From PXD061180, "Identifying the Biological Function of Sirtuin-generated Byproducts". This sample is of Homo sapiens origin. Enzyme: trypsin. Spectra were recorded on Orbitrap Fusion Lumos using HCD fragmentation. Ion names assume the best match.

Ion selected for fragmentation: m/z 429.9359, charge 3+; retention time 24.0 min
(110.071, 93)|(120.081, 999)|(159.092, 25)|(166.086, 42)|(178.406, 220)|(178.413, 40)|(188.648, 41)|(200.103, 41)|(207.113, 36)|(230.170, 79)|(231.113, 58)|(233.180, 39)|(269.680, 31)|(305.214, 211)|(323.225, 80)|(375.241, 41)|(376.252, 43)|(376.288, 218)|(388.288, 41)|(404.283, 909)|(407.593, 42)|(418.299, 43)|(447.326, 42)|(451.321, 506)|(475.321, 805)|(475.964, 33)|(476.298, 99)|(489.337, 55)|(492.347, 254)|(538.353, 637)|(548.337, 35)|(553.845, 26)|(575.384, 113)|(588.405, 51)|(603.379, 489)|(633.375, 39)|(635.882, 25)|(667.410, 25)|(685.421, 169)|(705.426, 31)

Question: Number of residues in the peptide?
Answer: The peptide is 7 residues long.

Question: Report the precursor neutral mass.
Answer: 1286.786 Da. Working: subtract the proton mass 1.00728 from the m/z, then multiply by 3.

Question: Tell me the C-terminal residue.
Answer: K = lysine.

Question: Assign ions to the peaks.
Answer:
451.321  y1
538.353  y2
269.680  y2²⁺
685.421  y3
418.299  b1
489.337  b2
603.379  b4
667.410  y3-H2O
575.384  a4
120.081  imm F
305.214  tag ion

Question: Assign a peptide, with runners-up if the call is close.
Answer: {"(+304.21)-IAGGFSK(+304.21)": "95%"}

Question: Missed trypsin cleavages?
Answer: None present.